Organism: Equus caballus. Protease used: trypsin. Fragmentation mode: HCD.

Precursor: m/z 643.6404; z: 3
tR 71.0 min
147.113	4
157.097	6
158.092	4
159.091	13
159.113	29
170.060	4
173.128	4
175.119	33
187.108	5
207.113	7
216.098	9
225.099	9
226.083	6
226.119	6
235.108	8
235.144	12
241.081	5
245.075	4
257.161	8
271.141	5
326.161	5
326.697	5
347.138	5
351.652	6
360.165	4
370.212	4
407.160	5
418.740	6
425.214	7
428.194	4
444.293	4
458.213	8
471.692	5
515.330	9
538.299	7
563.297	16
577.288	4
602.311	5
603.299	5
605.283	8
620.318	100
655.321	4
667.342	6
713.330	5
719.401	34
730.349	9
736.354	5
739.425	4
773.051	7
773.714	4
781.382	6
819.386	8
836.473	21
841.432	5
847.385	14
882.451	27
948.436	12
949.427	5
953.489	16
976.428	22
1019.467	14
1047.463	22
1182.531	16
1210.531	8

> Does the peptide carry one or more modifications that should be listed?
Nope.

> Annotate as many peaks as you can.
175.119 -> y1 +R; 563.297 -> y5; 620.318 -> y6 +G; 882.451 -> y8 +YV; 953.489 -> y9 +A; 736.354 -> y13++; 458.213 -> b3 +WRD; 605.283 -> b4 +F; 360.165 -> b5++ +N; 847.385 -> b6 +Q; 976.428 -> b7 +E; 1047.463 -> b8 +A; 1210.531 -> b9 +Y; 158.092 -> y1-NH3; 257.161 -> y2-NH3; 602.311 -> y6-H2O; 326.161 -> b2-NH3; 351.652 -> b5-NH3++; 577.288 -> a4; 819.386 -> a6; 948.436 -> a7; 1019.467 -> a8; 1182.531 -> a9; 157.097 -> internal VG; 207.113 -> internal AY-CO; 216.098 -> internal GGT; 235.108 -> internal AY; 347.138 -> internal GGTM; 159.091 -> W immonium

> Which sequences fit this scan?
WRDFNQEAYVGGTMVR
ID confidence: firm, 99%

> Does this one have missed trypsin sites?
The chain stayed uncut after R2, which makes 1.

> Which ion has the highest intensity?
The peak at m/z 620.318 is the ion y6, which here means the last 6 residues (GGTMVR), charge 1+.

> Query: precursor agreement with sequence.
A theoretical m/z of 643.6406 puts the error at -0.3 ppm.